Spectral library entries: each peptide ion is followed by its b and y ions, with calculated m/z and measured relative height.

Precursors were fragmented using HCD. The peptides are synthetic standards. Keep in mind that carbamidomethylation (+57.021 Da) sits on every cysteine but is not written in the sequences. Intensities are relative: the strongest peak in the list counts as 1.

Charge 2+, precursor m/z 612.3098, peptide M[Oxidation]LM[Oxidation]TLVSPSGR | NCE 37
175.119(0.164) y1
232.140(0.038) y2
252.132(0.066) y5²⁺
261.127(0.340) b2
319.172(0.035) y3
408.162(0.182) b3
416.225(0.445) y4
503.257(0.942) y5
509.210(0.077) b4
602.326(1.000) y6
622.294(0.012) b5
715.410(0.477) y7
816.457(0.791) y8
963.493(0.186) y9
1076.577(0.023) y10

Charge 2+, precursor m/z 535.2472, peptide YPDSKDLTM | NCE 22
150.058(0.151) y1
251.106(0.092) y2
261.123(0.119) b2
364.190(0.006) y3
376.150(0.034) b3
405.189(0.005) y7²⁺
410.198(0.006) b7²⁺
453.715(1.000) y8²⁺
460.722(0.175) b8²⁺
463.182(0.008) b4
479.217(0.005) y4
591.277(0.014) b5
607.312(0.019) y5
694.344(0.053) y6
706.304(0.015) b6
809.371(0.271) y7
819.388(0.087) b7
906.424(0.194) y8
920.436(0.129) b8

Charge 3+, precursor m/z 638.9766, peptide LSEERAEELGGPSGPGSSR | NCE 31
175.119(0.126) y1
201.123(0.164) b2
252.132(0.199) y5²⁺
262.151(0.062) y2
324.159(0.036) y7²⁺
372.685(1.000) y8²⁺
401.196(0.280) y9²⁺
406.204(0.111) y4
429.707(0.041) y10²⁺
472.720(0.095) b8²⁺
503.257(0.744) y5
529.262(0.071) b9²⁺
557.772(0.071) b10²⁺
560.279(0.685) y6
615.291(0.051) y13²⁺
615.310(0.051) b5
647.311(0.609) y7
678.326(0.072) b13²⁺
728.861(0.046) y15²⁺
744.363(0.610) y8
793.382(0.065) y16²⁺
801.385(0.243) y9
815.389(0.113) b7
857.903(0.323) y17²⁺
858.406(0.871) y10
901.419(0.362) y18²⁺
944.432(0.562) b8
971.490(0.113) y11
1057.516(0.226) b9
1114.537(0.333) b10
1171.559(0.582) b11

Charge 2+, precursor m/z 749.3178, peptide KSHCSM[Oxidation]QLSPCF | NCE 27
326.117(0.146) y2
423.170(1.000) y3
510.202(0.178) y4
538.237(0.057) b9²⁺
586.763(0.041) b10²⁺
666.778(0.161) b11²⁺
875.350(0.038) b7
988.434(0.165) b8
1075.466(0.646) b9

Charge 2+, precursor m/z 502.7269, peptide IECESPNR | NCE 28
175.119(0.116) y1
243.134(0.423) b2
381.664(0.284) y6²⁺
386.215(0.212) y3
473.247(0.292) y4
602.289(0.245) y5
762.320(1.000) y6
891.362(0.292) y7

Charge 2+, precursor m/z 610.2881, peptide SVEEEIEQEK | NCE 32
147.113(0.095) y1
187.108(0.800) b2
276.155(0.131) y2
316.150(0.147) b3
323.674(0.015) y5²⁺
388.195(0.025) y6²⁺
404.214(0.265) y3
445.193(0.058) b4
533.257(0.605) y4
574.235(0.040) b5
646.341(0.425) y5
687.320(0.007) b6
775.383(0.416) y6
904.426(0.507) y7
944.421(0.008) b8
1033.468(1.000) y8

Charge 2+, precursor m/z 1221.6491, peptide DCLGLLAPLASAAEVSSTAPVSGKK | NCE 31
147.113(0.019) y1
276.065(0.144) b2
332.229(0.036) y3
389.149(0.095) b3
419.261(0.080) y4
446.170(0.448) b4
559.254(0.505) b5
615.382(0.403) y6
672.339(0.365) b6
686.420(0.114) y7
743.376(0.354) b7
787.467(0.058) y8
840.428(0.030) b8
850.465(0.273) y18²⁺
874.499(0.097) y9
885.983(0.139) y19²⁺
942.525(0.068) y20²⁺
953.512(0.031) b9
961.531(0.228) y10
1024.550(0.035) b10
1027.578(0.039) y22²⁺
1060.600(0.163) y11
1189.642(0.121) y12
1260.679(0.142) y13
1331.717(0.116) y14
1418.749(0.261) y15
1489.786(0.150) y16
1602.870(0.036) y17
1699.922(1.000) y18
1770.960(0.253) y19
1884.044(0.079) y20

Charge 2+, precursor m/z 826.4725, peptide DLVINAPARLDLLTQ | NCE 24
147.076(0.347) y1
229.118(0.314) b2
248.124(1.000) y2
328.187(0.600) b3
361.208(0.152) y3
441.271(0.162) b4
474.292(0.039) y4
475.775(0.002) b9²⁺
513.801(0.008) y9²⁺
532.317(0.006) b10²⁺
549.319(0.005) y10²⁺
555.314(0.056) b5
589.319(0.017) y5
589.830(0.068) b11²⁺
606.341(0.006) y11²⁺
626.351(0.230) b6
646.372(0.125) b12²⁺
662.883(0.068) y12²⁺
702.403(0.012) y6
702.914(0.076) b13²⁺
712.417(0.018) y13²⁺
723.404(0.004) b7
753.438(0.117) b14²⁺
794.441(0.005) b8
858.504(0.023) y7
929.541(0.009) y8
950.542(0.021) b9
1026.594(0.393) y9
1063.626(0.033) b10
1097.631(0.118) y10
1178.653(0.084) b11
1211.674(0.273) y11
1291.737(0.172) b12
1324.758(0.131) y12
1404.821(0.415) b13
1423.827(0.009) y13
1505.869(0.122) b14

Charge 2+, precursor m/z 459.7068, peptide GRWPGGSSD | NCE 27
134.045(0.552) y1
214.130(0.274) b2
221.077(1.000) y2
277.645(0.007) b5²⁺
306.156(0.077) b6²⁺
308.109(0.054) y3
349.672(0.166) b7²⁺
365.130(0.011) y4
393.188(0.175) b8²⁺
400.209(0.370) b3
422.152(0.042) y5
497.262(0.044) b4
519.205(0.290) y6
554.283(0.318) b5
611.305(0.811) b6
698.337(0.984) b7
705.284(0.076) y7
785.369(0.396) b8